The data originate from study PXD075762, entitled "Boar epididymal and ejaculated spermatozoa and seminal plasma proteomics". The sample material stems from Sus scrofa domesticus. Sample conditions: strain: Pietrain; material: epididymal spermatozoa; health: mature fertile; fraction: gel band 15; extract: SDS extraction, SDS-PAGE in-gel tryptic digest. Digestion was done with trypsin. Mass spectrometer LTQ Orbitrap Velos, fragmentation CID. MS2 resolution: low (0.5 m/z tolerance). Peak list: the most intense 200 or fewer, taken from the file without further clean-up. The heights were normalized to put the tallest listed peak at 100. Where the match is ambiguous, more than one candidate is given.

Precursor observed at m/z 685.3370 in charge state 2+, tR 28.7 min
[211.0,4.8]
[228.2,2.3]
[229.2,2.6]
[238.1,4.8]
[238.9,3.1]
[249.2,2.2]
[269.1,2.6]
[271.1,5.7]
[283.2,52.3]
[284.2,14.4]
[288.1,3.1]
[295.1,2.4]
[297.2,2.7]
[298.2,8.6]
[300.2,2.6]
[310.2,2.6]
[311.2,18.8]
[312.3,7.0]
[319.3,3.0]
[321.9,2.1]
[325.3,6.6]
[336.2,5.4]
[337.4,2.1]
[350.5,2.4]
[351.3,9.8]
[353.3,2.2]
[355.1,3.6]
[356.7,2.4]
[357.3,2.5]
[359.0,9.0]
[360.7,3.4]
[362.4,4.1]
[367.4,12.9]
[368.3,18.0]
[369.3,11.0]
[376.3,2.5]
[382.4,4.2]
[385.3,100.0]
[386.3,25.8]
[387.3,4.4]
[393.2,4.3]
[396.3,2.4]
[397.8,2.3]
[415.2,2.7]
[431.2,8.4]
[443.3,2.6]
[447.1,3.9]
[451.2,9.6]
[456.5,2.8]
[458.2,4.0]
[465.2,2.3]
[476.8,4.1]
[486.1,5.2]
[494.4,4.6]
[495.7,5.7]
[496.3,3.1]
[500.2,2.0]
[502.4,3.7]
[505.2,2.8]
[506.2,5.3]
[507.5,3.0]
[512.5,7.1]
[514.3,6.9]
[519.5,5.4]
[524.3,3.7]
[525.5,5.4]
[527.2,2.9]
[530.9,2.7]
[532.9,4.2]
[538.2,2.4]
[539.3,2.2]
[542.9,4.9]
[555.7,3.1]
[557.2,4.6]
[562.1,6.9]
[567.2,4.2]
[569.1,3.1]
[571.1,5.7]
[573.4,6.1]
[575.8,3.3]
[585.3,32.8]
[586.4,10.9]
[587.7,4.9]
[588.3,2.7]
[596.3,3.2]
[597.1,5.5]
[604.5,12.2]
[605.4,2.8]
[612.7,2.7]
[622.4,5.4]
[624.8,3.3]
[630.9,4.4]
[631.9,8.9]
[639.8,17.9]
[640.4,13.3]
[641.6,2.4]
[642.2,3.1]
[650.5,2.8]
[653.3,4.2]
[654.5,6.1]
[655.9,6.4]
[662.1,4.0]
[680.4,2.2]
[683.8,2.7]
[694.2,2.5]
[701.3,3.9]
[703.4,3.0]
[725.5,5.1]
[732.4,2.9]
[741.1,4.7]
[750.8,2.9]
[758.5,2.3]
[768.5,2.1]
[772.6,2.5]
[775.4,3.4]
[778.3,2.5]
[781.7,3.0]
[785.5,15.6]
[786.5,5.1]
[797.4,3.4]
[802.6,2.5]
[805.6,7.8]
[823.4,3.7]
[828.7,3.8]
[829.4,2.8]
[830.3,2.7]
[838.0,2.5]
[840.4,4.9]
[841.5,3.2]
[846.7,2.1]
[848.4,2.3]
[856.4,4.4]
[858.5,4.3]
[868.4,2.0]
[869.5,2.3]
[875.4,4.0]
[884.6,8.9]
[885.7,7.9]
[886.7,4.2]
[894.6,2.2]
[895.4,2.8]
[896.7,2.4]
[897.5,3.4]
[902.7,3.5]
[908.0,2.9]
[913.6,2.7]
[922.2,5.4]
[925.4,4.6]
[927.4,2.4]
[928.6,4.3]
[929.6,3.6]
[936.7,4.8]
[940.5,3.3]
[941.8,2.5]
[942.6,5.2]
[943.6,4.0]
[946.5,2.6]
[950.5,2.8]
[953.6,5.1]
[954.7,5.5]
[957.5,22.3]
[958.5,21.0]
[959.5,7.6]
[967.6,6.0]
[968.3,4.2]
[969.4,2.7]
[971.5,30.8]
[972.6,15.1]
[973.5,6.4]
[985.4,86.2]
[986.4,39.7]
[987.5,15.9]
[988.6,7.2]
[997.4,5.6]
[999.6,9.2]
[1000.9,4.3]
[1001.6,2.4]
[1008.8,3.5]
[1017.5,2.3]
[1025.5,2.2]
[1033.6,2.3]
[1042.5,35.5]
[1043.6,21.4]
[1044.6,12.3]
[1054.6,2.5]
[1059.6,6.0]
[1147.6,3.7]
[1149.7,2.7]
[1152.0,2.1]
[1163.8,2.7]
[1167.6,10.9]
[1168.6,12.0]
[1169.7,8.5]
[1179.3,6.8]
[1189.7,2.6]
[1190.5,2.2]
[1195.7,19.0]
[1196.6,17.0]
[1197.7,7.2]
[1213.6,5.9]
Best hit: YFASC(cam)RAEPLR (confidence 99%)
Molecular formula: C60H92N18O17S; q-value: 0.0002; Protein match: FUN14 domain-containing protein 2 (FUNDC2, Q864V5); Position in protein: 19-29; Order taken from the database: Y1-F2, A3-R6, P9-L10
Marked peaks:
385.3 y3
985.4 b8
283.2 a2
986.4 b8 13C
1042.5 y9-NH3
585.3 y5
971.5 y8-NH3
386.3 y3 13C
1043.6 y9-NH3 13C
1195.7 b10
311.2 b2
368.3 y3-NH3
1196.6 b10 13C
785.5 b6
972.6 y8-NH3 13C
367.4 y3-H2O
586.4 y5 13C
1167.6 a10
451.2 b4-H2O
884.6 y7-NH3
514.3 y4
1059.6 y9
786.5 b6 13C
856.4 b7